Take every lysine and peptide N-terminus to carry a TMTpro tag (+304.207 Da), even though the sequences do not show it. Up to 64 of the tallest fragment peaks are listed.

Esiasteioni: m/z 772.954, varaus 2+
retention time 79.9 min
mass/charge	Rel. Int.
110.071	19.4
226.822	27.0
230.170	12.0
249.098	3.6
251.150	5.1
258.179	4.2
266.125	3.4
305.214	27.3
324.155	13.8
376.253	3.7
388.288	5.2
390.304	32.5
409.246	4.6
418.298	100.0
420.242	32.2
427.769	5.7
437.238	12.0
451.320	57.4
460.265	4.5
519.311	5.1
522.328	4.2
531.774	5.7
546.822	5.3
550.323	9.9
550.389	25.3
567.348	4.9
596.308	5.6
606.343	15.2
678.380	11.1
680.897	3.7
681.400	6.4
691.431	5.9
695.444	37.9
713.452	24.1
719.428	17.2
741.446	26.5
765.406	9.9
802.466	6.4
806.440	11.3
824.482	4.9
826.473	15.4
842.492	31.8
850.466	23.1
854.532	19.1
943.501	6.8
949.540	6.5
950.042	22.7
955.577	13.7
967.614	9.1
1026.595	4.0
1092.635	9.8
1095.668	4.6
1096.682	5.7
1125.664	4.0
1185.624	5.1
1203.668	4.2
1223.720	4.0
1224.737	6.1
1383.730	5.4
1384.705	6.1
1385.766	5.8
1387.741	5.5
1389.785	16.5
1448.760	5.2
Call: DVSIMPFK
Est. probability: 0.99
Formula: C59[13C]14H119N11[15N]4O18S; Matched intensity: 28%; Bonds covered: 6 of 7; Measured neutral mass: 1543.893 Da; Residues the ladder does not order: P6-F7
Interpreted peaks:
305.214  cleaved tag
420.242  b1
451.320  y1
519.311  b2
606.343  b3
691.431  a4
695.444  y3
719.428  b4
826.473  y4
850.466  b5
1026.595  y6
1125.664  y7
Looks chimeric with: IPPELLQQHLEYVK [z=3] - y2 550.389, y3 713.452, b4 741.446, y4 842.492, b5 854.532, y5 955.577, b6 967.614, y6 1092.635, b7 1095.668

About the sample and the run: Proteins were digested with trypsin. The instrument in this experiment was Orbitrap Fusion Lumos.